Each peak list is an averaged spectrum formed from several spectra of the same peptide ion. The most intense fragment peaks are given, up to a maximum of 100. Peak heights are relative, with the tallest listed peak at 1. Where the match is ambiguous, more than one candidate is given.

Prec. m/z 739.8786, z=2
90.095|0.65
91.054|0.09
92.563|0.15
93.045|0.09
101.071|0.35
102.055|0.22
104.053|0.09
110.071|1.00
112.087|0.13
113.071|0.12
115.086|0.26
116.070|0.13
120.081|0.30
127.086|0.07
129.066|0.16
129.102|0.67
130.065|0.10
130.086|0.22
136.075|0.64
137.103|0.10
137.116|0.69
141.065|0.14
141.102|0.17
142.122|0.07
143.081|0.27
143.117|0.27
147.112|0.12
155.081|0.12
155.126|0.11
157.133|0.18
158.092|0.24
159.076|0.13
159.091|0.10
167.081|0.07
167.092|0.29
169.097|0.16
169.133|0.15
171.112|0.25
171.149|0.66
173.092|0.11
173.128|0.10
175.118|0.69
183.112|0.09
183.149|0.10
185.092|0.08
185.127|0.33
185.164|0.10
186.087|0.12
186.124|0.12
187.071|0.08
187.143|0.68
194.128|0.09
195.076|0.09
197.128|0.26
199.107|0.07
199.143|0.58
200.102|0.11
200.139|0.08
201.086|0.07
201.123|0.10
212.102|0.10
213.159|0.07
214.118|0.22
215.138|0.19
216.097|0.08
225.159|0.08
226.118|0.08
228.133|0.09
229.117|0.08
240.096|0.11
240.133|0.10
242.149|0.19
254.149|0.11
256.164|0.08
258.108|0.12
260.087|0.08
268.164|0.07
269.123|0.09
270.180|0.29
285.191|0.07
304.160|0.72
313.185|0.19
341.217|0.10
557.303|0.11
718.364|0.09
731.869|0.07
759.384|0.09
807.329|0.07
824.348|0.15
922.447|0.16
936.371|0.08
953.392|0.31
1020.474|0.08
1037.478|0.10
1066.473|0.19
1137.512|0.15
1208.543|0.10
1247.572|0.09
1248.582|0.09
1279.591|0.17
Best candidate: TIARDYWNNGIR
Estimated probability: 99%
Modified residues: none
Formula: C65H99N21O19
Theoretical neutral mass: 1477.7426 Da
Share of listed intensity explained: 19%
Stretches of unproven order: T1-I2, A3-R4, W7-N8, N9-I11
What each peak is:
175.12	y1+
187.14	a2+
136.08	Y immonium
197.13	b2-H2O+
158.09	y1-NH3+
215.14	b2+
922.45	y7+
112.09	R-NH3 immonium
557.30	b5+
159.09	W immonium
1037.48	y8+
1248.58	y10-NH3+ isotope
1247.57	y10-NH3+
759.38	y6+
1020.47	b8+
268.16	b3-H2O+

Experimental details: The specimen is from Escherichia coli. Fragmented by HCD.